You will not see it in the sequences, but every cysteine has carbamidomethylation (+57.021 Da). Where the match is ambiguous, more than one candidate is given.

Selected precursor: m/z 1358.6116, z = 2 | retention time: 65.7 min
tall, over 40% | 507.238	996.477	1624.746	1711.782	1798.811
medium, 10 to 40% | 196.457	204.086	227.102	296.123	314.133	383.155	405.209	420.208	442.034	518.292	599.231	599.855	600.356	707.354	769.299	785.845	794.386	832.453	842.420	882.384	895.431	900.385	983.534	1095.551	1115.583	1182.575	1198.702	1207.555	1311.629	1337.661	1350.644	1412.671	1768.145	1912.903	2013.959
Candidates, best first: {"ESSPESSTLSSPDTESVTTSTVSSADK": 0.99}
Modified residues: none; Theoretical neutral mass: 2715.2094 Da; Precursor error: -0.3 ppm; Backbone bonds with an ion: 13 of 26; Source protein: Protein phosphatase 1 regulatory subunit (ppp1r12c, A0A671TMA3)
Annotated peaks: PE internal at 227.102; SPE-H2O internal at 296.123; SPE internal at 314.133; b4-H2O at 383.155; y4 at 420.208; y5 at 507.238; b6-H2O at 599.231; y7 at 707.354; y8 at 794.386; y9 at 895.431; b9-H2O at 900.385; y10 at 996.477; y11 at 1095.551; y12 at 1182.575; y13 at 1311.629; y14 at 1412.671; y16 at 1624.746; y17 at 1711.782; y18 at 1798.811

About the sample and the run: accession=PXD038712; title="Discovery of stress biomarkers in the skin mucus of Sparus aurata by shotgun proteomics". Species sampled: Sparus aurata. Sample details: material: skin mucus; treatment: hypoxia. Digested with trypsin. Acquired on Q Exactive.